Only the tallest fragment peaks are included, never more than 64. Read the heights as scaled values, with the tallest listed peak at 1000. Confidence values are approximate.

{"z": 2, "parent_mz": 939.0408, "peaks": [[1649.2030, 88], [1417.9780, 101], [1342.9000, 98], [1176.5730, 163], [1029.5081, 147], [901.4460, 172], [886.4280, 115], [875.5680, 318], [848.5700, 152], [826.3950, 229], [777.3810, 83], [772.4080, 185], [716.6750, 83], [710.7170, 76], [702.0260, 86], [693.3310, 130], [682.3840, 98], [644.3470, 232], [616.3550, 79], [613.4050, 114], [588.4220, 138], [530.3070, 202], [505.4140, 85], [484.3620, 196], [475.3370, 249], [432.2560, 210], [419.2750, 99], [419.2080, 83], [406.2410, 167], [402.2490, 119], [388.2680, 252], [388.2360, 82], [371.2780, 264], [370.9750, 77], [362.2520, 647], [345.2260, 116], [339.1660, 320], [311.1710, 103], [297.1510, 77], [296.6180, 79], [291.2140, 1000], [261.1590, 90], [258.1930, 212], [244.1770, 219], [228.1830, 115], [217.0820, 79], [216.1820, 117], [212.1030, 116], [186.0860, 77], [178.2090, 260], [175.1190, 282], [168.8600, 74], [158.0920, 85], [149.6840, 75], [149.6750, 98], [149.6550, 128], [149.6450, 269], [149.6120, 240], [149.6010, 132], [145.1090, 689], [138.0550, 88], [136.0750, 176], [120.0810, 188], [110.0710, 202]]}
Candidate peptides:
1) (itraq4)-VTGQNQEQFLLLAK(itraq4) [secure]
Modifications: an iTRAQ 4-plex tag on the N-terminus and an iTRAQ 4-plex tag on K14 | Explained intensity: 43% | Source protein: COP9 signalosome complex subunit 7a (Cops7a, Q9CZ04) | Residues: 7-20 | Precursor neutral mass: 1876.067 Da | Stretches of unproven order: none
Identified fragments:
  120.0810 imm(F)
  145.1090 tag ion
  216.1820 a1
  244.1770 b1
  291.2140 y1
  345.2260 b2
  362.2520 y2
  402.2490 b3
  475.3370 y3
  530.3070 b4
  588.4220 y4
  616.3550 a5
  644.3470 b5
  772.4080 b6
  848.5700 y6
  901.4460 b7
  1029.5081 b8
  1176.5730 b9

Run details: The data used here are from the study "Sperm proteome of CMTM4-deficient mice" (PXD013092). Biological source: Mus musculus. Experimental condition: material: sperm; itraq mix: Cmtm4 knockout and wild type. The proteins had been digested by trypsin. Measurements were performed with Q Exactive as the instrument.